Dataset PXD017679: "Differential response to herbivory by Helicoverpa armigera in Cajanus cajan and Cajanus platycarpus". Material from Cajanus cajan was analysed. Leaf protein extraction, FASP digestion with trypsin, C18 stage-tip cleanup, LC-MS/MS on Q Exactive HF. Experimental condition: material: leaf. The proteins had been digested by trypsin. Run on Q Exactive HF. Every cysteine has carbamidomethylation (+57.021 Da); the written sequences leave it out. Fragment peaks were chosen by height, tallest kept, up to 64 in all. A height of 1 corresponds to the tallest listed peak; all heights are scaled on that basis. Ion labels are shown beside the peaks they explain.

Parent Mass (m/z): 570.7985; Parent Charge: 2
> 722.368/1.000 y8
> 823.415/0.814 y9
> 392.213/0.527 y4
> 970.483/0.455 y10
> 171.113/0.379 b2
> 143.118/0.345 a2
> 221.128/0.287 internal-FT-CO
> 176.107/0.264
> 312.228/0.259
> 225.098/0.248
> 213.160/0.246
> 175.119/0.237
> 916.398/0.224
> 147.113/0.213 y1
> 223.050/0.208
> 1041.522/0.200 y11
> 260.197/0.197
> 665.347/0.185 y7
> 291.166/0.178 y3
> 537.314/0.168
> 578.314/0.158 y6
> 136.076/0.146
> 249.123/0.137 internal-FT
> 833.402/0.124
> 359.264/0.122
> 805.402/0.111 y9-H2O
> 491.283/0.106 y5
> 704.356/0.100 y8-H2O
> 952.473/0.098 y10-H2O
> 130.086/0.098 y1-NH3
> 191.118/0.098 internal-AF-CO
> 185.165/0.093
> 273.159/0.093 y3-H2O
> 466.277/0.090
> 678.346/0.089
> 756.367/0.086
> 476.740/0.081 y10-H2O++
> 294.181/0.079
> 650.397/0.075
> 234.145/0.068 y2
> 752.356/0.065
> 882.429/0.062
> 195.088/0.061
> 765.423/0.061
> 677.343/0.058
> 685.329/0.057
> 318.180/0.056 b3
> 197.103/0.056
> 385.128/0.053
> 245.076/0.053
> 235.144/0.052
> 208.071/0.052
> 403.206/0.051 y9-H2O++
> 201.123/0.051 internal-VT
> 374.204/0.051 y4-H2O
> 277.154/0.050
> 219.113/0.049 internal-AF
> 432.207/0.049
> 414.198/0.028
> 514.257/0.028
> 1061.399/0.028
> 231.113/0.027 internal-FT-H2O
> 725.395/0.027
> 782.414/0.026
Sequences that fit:
* VAFTGSSVTGSK	confident, 99%
Chemical formula: C49H81N13O18
Calculated mass: 1139.5823 Da
Error: +0.2 ppm
Explained intensity: 61%
Bond coverage: 11 of 11
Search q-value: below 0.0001
From protein: aminobutyraldehyde dehydrogenase (KK1_031366, A0A151RWX6)
Location: 234-245
Organism: Cajanus cajan
Precursor neutral mass: 1139.582 Da
Order taken from the database: none
Likely also present: SHCAFFTDR, charge 2, m/z 570.75; its peaks: y1 175.119, b2 225.098, b3 385.128, y5 685.329, y6 756.367, y7 916.398